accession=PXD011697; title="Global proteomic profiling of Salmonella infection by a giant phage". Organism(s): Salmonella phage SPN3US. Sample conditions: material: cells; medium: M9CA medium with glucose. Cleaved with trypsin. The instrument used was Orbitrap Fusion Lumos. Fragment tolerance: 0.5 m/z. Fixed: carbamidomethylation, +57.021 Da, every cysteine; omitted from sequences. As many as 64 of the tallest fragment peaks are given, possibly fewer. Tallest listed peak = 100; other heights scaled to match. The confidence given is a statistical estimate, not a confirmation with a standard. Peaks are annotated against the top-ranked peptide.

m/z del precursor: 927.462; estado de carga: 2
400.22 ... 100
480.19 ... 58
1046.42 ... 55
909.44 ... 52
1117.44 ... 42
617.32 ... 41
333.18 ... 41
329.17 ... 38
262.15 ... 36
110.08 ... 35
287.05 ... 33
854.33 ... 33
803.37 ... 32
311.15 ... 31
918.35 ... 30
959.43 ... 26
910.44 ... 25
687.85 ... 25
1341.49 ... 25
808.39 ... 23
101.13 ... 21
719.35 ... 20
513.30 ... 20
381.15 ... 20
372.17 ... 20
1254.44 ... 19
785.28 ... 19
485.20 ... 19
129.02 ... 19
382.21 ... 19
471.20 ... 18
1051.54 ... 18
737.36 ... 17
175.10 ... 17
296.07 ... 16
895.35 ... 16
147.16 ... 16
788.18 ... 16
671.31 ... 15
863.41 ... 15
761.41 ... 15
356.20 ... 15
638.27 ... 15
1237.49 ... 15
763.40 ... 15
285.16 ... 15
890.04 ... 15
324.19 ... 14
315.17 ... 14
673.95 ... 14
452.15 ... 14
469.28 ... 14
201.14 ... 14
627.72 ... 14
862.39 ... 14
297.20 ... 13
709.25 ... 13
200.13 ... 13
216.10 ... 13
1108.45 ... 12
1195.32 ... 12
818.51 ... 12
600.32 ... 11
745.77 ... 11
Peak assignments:
- 147.16: y1 +K
- 262.15: y2 +D
- 333.18: y3 +A
- 480.19: y4 +F
- 617.32: y5 +H
- 803.37: y7 +GE
- 959.43: y9 +GV
- 1046.42: y10 +S
- 1117.44: y11 +A
- 1254.44: y12 +H
- 627.72: y12++
- 1341.49: y13 +S
- 671.31: y13++
- 763.40: y15++ +AI
- 201.14: b2 +LS
- 329.17: b3 +Q
- 400.22: b4 +A
- 513.30: b5 +I
- 600.32: b6 +S
- 737.36: b7 +H
- 808.39: b8 +A
- 895.35: b9 +S
- 1051.54: b11 +GV
- 1108.45: b12 +G
- 687.85: b14++ +EH
- 761.41: b15++ +F
- 854.33: b17++ +AD
- 129.02: y1-H2O
- 315.17: y3-H2O
- 311.15: b3-H2O
- 719.35: b7-H2O
- 372.17: a4
- 485.20: a5
- 1237.49: b13 or y12-NH3
- 918.35: parent-H2O++
- 110.08: immonium H
Hits: {"LSQAISHASGVGEHFADK": "99%"}
Bonds covered: 15 of 17; Precursor neutral mass: 1852.909 Da; Residues the ladder does not order: L1-S2, G10-V11